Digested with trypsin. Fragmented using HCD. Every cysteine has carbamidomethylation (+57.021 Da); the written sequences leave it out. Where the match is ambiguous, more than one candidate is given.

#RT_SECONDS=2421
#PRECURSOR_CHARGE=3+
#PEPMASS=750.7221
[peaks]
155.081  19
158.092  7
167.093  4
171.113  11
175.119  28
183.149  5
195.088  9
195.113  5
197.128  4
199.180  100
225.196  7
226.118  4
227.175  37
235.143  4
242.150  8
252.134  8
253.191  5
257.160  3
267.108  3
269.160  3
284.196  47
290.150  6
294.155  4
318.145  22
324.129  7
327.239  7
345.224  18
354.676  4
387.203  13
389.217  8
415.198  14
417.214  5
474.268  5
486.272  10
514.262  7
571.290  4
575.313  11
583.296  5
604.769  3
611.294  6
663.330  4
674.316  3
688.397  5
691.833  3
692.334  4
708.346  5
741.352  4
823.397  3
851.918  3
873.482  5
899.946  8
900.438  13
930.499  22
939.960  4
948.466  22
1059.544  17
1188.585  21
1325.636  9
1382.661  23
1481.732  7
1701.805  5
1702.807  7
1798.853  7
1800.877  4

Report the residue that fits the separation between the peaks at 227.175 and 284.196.
The residue mass of glycine (G) is 57.021, which matches the gap of 57.021.

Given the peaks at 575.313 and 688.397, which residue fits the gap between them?
A gap of 113.084 fits leucine or isoleucine (L/I), residue mass 113.084.

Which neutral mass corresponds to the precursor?
2249.144 Da, found by subtracting 1.00728 from the m/z and multiplying the difference by 3.

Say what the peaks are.
mz,ion
199.180,a2
284.196,b3
227.175,b2
175.119,y1
1382.661,y13
930.499,y9
318.145,int. PGY
948.466,y18++
1188.585,y11
155.081,int. PG
345.224,y3
1059.544,y10
415.198,int. PPGY
171.113,int. IG
575.313,y5
195.088,int. GH
1325.636,y12
242.150,int. QL
899.946,y17++
252.134,int. PPG
514.262,int. PPGYV
1798.853,y17
1481.732,y14
324.129,int. GHE
1702.807,y16 13C
158.092,y1-NH3
611.294,int. PGYVGH
1701.805,y16
417.214,int. PGYV
688.397,y6
474.268,y4
873.482,y8
195.113,int. PP
663.330,y12++
571.290,int. PPGYVG
692.334,y13++ 13C
939.960,y18-NH3++
226.118,int. GAP
294.155,int. VGH
167.093,int. GH-CO
267.108,int. HE
691.833,y13++
257.160,y2-NH3

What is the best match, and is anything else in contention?
LIGAPPGYVGHEEGGQLTEAVR, 99%

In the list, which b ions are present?
b2 and b3.